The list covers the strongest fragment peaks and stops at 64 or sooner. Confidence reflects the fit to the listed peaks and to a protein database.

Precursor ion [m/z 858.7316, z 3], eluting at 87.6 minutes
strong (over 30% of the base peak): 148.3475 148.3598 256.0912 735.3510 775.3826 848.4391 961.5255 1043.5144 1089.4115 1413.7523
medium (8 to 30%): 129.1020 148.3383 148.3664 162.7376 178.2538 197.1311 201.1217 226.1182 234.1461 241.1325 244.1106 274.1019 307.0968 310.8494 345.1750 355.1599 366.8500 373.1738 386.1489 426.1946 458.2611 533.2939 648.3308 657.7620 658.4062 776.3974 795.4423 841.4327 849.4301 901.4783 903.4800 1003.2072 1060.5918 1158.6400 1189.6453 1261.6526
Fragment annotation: 129.1020 = y(1)-H2O, 226.1182 = int PGA, 256.0912 = int SEG-H2O, 274.1019 = int SEG, 533.2939 = y(5), 648.3308 = y(6), 657.7620 = b(12)++, 735.3510 = y(7), 848.4391 = y(8), 961.5255 = y(9), 1060.5918 = y(10), 1089.4115 = b(9), 1189.6453 = y(11)
Match: ERDDEDSNQPGAAEVLISDSEGLK - very likely, 90%
Modified residues: none; Intensity explained: 36%; Backbone bonds with an ion: 9 of 23; Neutral mass: 2573.173 Da

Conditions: Recorded for this sample: organism: Saccharomyces cerevisiae. Digestion was done with trypsin. Fragmentation: HCD.